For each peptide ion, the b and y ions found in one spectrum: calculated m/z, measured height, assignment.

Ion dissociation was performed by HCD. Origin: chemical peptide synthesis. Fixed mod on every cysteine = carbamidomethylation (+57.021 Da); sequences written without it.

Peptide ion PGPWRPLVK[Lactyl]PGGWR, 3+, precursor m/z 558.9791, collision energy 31
- (789.439, 100) <y13(2+)>
- (572.294, 91) <y5>
- (760.928, 65) <y12(2+)>
- (286.651, 31) <y5(2+)>
- (155.081, 31) <b2>
- (175.119, 18) <y1>
- (712.401, 14) <y11(2+)>
- (903.520, 13) <b8>
- (552.322, 12) <b9(2+)>
- (772.410, 11) <y6>
- (475.241, 11) <y4>
- (804.452, 7) <b7>
- (402.729, 7) <b7(2+)>
- (1081.615, 6) <y9>
- (619.362, 6) <y10(2+)>
- (297.661, 5) <b5(2+)>
- (594.315, 5) <b5>
- (452.264, 5) <b8(2+)>
- (1103.636, 5) <b9>
- (386.709, 4) <y6(2+)>
- (418.220, 4) <y3>
- (541.311, 2) <y9(2+)>
- (871.478, 1) <y7>
- (346.187, 1) <b6(2+)>
- (252.134, 1) <b3>
- (984.562, 1) <y8>

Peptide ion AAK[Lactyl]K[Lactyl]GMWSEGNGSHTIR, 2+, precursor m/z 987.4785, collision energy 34
- (1431.643, 100) <y13>
- (1057.502, 67) <y10>
- (1243.581, 62) <y11>
- (343.198, 62) <b3>
- (841.427, 30) <y8>
- (1631.760, 29) <y14>
- (1374.622, 20) <y12>
- (970.470, 19) <y9>
- (175.119, 18) <y1>
- (670.363, 16) <y6>
- (526.310, 13) <y4>
- (288.203, 13) <y2>
- (389.251, 11) <y3>
- (916.441, 11) <y15(2+)>
- (731.376, 8) <b6>
- (600.335, 8) <b5>
- (143.081, 6) <b2>

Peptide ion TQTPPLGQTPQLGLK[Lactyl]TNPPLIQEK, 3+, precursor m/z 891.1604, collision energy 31
- (824.488, 100) <y7>
- (230.114, 69) <b2>
- (147.113, 31) <y1>
- (1039.578, 29) <y9>
- (938.531, 28) <y8>
- (727.435, 25) <y6>
- (924.479, 23) <b9>
- (924.497, 23) <b17(2+)>
- (412.747, 22) <y7(2+)>
- (695.372, 16) <b7>
- (1239.694, 13) <y10>
- (517.298, 12) <y4>
- (276.155, 9) <y2>
- (404.214, 9) <y3>
- (1409.800, 7) <y12>
- (638.351, 6) <b6>
- (823.431, 6) <b8>
- (1262.674, 6) <b12>
- (1319.695, 5) <b13>
- (1352.778, 4) <y11>
- (1632.896, 4) <b15>
- (925.025, 4) <y16(2+)>
- (1074.107, 2) <y19(2+)>
- (364.221, 1) <y6(2+)>
- (1149.590, 1) <b11>
- (816.951, 1) <b15(2+)>
- (525.267, 1) <b5>
- (428.214, 1) <b4>
- (1285.713, 1) <y23(2+)>
- (1747.995, 1) <y15>

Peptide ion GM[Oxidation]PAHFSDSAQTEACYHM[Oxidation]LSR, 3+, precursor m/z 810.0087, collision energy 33
- (205.064, 100) <b2>
- (659.329, 94) <y5>
- (175.119, 85) <y1>
- (1053.460, 79) <y8>
- (822.393, 68) <y6>
- (1017.409, 57) <b10>
- (522.270, 56) <y4>
- (510.213, 43) <b5>
- (509.208, 41) <b10(2+)>
- (375.235, 41) <y3>
- (657.281, 40) <b6>
- (262.151, 39) <y2>
- (330.168, 31) <y5(2+)>
- (946.372, 31) <b9>
- (373.154, 30) <b4>
- (1145.468, 28) <b11>
- (859.340, 23) <b8>
- (1375.558, 22) <b13>
- (473.690, 16) <b9(2+)>
- (688.283, 15) <b13(2+)>
- (744.313, 14) <b7>
- (411.700, 13) <y6(2+)>

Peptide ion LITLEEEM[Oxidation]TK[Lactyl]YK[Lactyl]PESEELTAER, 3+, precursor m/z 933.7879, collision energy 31
- (933.458, 100) <b14(2+)>
- (934.448, 51) <y8>
- (1160.543, 12) <y10>
- (175.119, 2) <y1>
- (580.775, 2) <y10(2+)>
- (718.373, 2) <y6>
- (227.175, 1) <b2>
- (1162.559, 1) <b18(2+)>
- (476.246, 1) <y4>
- (375.199, 1) <y3>
- (847.416, 1) <y7>
- (589.330, 1) <y5>
- (1063.490, 1) <y9>
- (680.833, 1) <y11(2+)>
- (1523.722, 1) <y12>
- (1276.634, 1) <b10>
- (1360.659, 1) <y11>
- (828.435, 1) <b7>
- (570.350, 1) <b5>
- (328.223, 1) <b3>
- (1439.697, 1) <b11>
- (1076.518, 1) <b9>
- (699.392, 1) <b6>
- (975.470, 1) <b8>
- (820.410, 1) <b12(2+)>
- (986.464, 1) <y15(2+)>
- (304.162, 1) <y2>
- (762.365, 1) <y12(2+)>
- (441.307, 1) <b4>
- (638.821, 1) <b10(2+)>
- (1971.922, 1) <y15>
- (1723.839, 1) <y13>

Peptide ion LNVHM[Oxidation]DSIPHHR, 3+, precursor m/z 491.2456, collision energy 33
- (546.290, 100) <y4>
- (273.648, 37) <y4(2+)>
- (175.119, 20) <y1>
- (228.134, 20) <b2>
- (449.237, 19) <y3>
- (312.178, 18) <y2>
- (225.122, 12) <y3(2+)>
- (813.356, 11) <b7>
- (573.267, 10) <y9(2+)>
- (861.433, 8) <y7>
- (746.406, 7) <y6>
- (464.262, 6) <b4>
- (726.324, 5) <b6>
- (504.738, 4) <y8(2+)>
- (1008.468, 3) <y8>
- (659.374, 3) <y5>
- (407.182, 3) <b7(2+)>
- (431.220, 1) <y7(2+)>